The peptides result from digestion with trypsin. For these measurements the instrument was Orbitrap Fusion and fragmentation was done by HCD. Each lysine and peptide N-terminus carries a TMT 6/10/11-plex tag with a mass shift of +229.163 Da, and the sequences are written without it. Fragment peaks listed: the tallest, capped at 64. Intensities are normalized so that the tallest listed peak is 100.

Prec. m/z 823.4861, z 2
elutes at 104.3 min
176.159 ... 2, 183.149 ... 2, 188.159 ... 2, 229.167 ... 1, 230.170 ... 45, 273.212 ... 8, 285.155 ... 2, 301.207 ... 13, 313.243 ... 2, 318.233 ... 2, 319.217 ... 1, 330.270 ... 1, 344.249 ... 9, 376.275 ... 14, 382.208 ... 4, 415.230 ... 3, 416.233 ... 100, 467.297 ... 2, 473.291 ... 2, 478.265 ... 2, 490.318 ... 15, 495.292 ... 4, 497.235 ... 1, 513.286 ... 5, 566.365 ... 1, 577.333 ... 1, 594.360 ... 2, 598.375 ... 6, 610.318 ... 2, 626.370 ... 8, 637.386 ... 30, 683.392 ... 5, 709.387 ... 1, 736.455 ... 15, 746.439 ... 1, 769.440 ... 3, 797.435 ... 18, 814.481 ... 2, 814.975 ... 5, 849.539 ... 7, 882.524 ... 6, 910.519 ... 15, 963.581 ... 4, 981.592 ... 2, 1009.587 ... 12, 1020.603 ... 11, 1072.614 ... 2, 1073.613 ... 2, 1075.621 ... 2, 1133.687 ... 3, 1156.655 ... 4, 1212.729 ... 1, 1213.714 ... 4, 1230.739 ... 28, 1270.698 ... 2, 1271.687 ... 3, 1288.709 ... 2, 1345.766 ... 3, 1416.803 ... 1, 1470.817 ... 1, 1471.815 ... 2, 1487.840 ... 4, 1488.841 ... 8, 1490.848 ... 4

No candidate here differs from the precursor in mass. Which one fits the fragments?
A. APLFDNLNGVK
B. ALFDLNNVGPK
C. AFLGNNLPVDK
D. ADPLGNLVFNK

D, ADPLGNLVFNK.

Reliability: 99%
Fragment ions: 230.170 [whole tag] | 273.212 [a1+] | 285.155 [internal LGN] | 301.207 [b1+] | 376.275 [y1+] | 382.208 [internal PLGN] | 416.233 [b2+] | 473.291 [y2-NH3+] | 490.318 [y2+] | 495.292 [internal PLGNL] | 513.286 [b3+] | 594.360 [internal PLGNLV] | 598.375 [a4+] | 626.370 [b4+] | 637.386 [y3+] | 683.392 [b5+] | 736.455 [y4+] | 769.440 [a6+] | 797.435 [b6+] | 814.481 [p-H2O++] | 814.975 [p-NH3++] | 849.539 [y5+] | 882.524 [a7+] | 910.519 [b7+] | 963.581 [y6+] | 981.592 [a8+] | 1009.587 [b8+] | 1020.603 [y7+] | 1133.687 [y8+] | 1156.655 [b9+] | 1213.714 [y9-NH3+] | 1230.739 [y9+] | 1270.698 [b10+] | 1345.766 [y10+]